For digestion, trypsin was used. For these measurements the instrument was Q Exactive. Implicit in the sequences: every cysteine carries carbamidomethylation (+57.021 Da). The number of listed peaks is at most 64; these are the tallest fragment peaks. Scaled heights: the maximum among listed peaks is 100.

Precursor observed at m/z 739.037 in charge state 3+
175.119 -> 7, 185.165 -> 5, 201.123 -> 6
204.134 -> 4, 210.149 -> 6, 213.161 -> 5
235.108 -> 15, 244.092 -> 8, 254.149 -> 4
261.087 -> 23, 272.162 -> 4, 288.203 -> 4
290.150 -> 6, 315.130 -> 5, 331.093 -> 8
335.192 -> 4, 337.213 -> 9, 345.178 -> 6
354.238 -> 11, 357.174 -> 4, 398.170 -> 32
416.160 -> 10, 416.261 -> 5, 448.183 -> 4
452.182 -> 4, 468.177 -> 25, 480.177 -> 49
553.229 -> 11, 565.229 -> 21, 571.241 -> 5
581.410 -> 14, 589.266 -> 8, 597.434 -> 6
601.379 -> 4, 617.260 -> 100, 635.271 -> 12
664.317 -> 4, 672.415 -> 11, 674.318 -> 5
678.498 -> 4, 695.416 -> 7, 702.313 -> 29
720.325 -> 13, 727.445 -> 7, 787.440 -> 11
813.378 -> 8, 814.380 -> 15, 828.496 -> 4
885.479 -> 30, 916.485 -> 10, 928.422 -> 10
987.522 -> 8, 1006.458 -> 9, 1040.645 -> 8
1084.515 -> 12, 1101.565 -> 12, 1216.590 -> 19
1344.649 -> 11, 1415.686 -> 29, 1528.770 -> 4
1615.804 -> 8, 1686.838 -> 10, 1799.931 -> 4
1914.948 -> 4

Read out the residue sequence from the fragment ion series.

Precursor m/z 739.037 at 3+ works out to 2214.089 Da neutral mass.

y-ion series, C-terminus onward, starting at 19.018 (water plus a proton):
y1 175.119: +156.101 = R
y2 288.203: +113.084 = L/I
y3 416.261: +128.058 = Q
y5 601.379: +185.118 = tentatively G + K, order unknown
y6 672.415: +71.036 = A
y7 787.440: +115.025 = D
y8 916.485: +129.045 = E
y9 987.522: +71.037 = A
y10 1101.565: +114.043 = N
y11 1216.590: +115.025 = D
y12 1344.649: +128.059 = Q
y13 1415.686: +71.037 = A
y14 1528.770: +113.084 = L/I
y15 1615.804: +87.034 = S
y16 1686.838: +71.034 = A
y17 1799.931: +113.093 = L/I
y18 1914.948: +115.017 = D
Gap from the last y ion to MH+: 300.15 = a gap of unknown composition

Sequence with mass gaps: [300.15 Da]DLASLAQDNAEDA[185.118 Da]QLR. L is written for L/I.

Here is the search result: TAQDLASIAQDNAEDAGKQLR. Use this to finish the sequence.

300.15 = TAQ (calculated 300.143)
185.118 = GK (calculated 185.116)
The peptide's calculated mass is 2214.088 Da.

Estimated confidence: firm
Labelled peaks: 175.119 -> y1; 244.092 -> int. DAG; 254.149 -> int. LAS-H2O; 272.162 -> int. LAS; 288.203 -> y2; 315.130 -> int. AQD; 357.174 -> int. QDL; 398.170 -> b4-H2O; 416.261 -> y3; 601.379 -> y5; 664.317 -> y12-NH3^2; 672.415 -> y6; 787.440 -> y7; 916.485 -> y8; 987.522 -> y9; 1101.565 -> y10; 1216.590 -> y11; 1344.649 -> y12; 1415.686 -> y13; 1528.770 -> y14; 1615.804 -> y15; 1686.838 -> y16; 1799.931 -> y17; 1914.948 -> y18